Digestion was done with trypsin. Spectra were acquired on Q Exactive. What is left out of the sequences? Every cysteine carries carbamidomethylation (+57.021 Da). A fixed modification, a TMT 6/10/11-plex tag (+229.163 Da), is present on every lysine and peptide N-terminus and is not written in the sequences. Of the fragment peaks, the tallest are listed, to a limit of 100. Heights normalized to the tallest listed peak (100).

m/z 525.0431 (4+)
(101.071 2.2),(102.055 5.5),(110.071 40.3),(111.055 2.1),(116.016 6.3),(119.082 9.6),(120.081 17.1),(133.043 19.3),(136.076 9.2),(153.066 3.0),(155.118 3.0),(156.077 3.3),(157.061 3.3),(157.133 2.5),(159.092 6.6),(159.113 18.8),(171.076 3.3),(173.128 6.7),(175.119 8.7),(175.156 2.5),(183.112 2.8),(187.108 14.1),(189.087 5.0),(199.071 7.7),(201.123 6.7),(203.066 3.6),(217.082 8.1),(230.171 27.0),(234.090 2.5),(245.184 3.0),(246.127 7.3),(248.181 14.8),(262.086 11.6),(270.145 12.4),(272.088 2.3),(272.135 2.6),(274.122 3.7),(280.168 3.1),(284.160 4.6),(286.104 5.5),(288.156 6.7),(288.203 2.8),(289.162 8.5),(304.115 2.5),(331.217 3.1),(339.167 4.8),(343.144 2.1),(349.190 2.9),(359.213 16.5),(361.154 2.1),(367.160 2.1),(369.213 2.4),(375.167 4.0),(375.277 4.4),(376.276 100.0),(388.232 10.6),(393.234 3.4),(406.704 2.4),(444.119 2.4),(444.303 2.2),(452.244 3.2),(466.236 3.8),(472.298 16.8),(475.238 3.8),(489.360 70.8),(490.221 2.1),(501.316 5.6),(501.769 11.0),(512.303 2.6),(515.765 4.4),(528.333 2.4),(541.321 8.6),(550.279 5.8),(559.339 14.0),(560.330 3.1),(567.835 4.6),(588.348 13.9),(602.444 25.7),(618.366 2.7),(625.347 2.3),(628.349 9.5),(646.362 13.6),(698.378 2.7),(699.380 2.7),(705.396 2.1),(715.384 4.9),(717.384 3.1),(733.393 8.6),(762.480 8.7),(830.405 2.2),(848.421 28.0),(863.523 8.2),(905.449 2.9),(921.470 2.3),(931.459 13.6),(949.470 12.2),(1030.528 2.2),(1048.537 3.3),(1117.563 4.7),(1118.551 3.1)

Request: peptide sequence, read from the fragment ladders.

At charge 4+, a precursor m/z of 525.0431 gives a neutral mass of 2096.143 Da.

With water plus a proton (19.018) as the starting point, the y ladder from the C-terminus reads:
y1 376.276: +357.258 = K(+229.16)
y2 489.360: +113.084 = L/I
y3 602.444: +113.084 = L/I
y4 762.480: +160.036 = C(+57.02)
y5 863.523: +101.043 = T
Last y ion to MH+: 1233.63 = a gap that this step does not resolve

In the b series, reading runs from the N-terminus and begins at a proton (1.007):
b1 359.213: +358.206 = E with the terminal +229.16
b2 472.298: +113.085 = L/I
b4 646.362: +174.064 = possibly S + S
b5 733.393: +87.031 = S
b6 848.421: +115.028 = D
b7 949.470: +101.049 = T
b8 1048.537: +99.067 = V

Between the cleavages of b 1048.537 and y 863.523, by the precursor mass: 186.10 = a mass that would fit W, or S + V

That gives EL[gap 174.064]SDTV[gap 186.10]TCLLK; these steps do not settle the rest. L = Leu or Ile.

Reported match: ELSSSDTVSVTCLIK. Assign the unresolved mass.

174.064 = SS (calculated 174.064)
186.10 = SV (calculated 186.100)
Whole peptide: calculated 2096.144 Da, measured 2096.143.

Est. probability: 99%
Matched peaks: 376.28 y1, 489.36 y2, 848.42 b6, 230.17 whole tag, 602.44 y3, 133.04 imm(C(cam)), 159.11 internal VS-CO, 472.30 b2, 359.21 b1, 187.11 internal VS, 931.46 b7-H2O, 646.36 b4, 270.15 internal LSS-H2O, 949.47 b7, 262.09 internal TC, 628.35 b4-H2O, 762.48 y4, 541.32 b3-H2O, 733.39 b5, 863.52 y5, 217.08 internal DT, 199.07 internal DT-H2O, 246.13 internal CL-CO, 201.12 internal LS, 173.13 internal LS-CO, 288.16 internal LSS, 102.06 imm(E), 286.10 internal SDT-H2O, 189.09 internal DT-CO, 715.38 b5-H2O, 1117.56 b9-H2O, 375.17 internal TCL, 274.12 internal CL, 203.07 internal SD, 1048.54 b8, 331.22 a1, 245.18 y2++, 183.11 internal LS-H2O, 618.37 a4, 234.09 internal TC-CO, 304.12 internal SDT, 921.47 a7, 1030.53 b8-H2O, 830.41 b6-H2O, 444.30 a2, 705.40 a5, 343.14 internal VTC-H2O, 361.15 internal VTC